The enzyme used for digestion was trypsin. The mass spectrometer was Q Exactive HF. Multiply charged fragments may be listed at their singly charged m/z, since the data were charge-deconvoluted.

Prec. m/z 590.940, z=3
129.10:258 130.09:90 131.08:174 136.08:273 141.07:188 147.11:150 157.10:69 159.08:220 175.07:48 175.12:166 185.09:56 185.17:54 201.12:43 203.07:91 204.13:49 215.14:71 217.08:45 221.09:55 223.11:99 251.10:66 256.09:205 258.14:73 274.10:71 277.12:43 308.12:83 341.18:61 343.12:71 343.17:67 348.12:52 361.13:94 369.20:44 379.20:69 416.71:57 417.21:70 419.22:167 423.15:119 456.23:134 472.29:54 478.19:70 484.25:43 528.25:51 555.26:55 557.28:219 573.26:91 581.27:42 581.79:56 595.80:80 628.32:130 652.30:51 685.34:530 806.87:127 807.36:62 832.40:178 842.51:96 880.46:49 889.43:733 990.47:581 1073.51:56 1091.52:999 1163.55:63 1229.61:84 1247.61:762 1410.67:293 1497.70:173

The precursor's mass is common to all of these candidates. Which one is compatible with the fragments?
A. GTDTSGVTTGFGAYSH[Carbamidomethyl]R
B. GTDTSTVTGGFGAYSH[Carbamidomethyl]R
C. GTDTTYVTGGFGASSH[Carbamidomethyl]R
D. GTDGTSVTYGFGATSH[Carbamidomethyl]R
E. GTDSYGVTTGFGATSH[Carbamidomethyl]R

E: GTDSYGVTTGFGATSH[Carbamidomethyl]R.

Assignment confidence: probable
Fragment assignments: y10 = 1091.52, y12 = 1247.61, y8 = 889.43, y9 = 990.47, y6 = 685.34, y13 = 1410.67, Imm-Y = 136.08, internal GV-CO = 129.10, b2 = 159.08, y4 = 557.28, b3-H2O = 256.09, b2-H2O = 141.07, y7 = 832.40, a2 = 131.08, y14 = 1497.70, y1 = 175.12, y3 = 456.23, y5 = 628.32, y15 2+ = 806.87, internal DSYG = 423.15, internal SY-CO = 223.11, b4 = 361.13, internal DS = 203.07, y12-H2O = 1229.61, internal SYG = 308.12, y11 2+ = 595.80, internal GVT = 258.14, b4-H2O = 343.12, b3 = 274.10, internal GV = 157.10, y6 2+ = 343.17, internal SY = 251.10, y7 2+ = 416.71, y10-H2O = 1073.51, internal YG = 221.09, internal DS-CO = 175.07, internal TD = 217.08, y2 = 369.20, internal VT = 201.12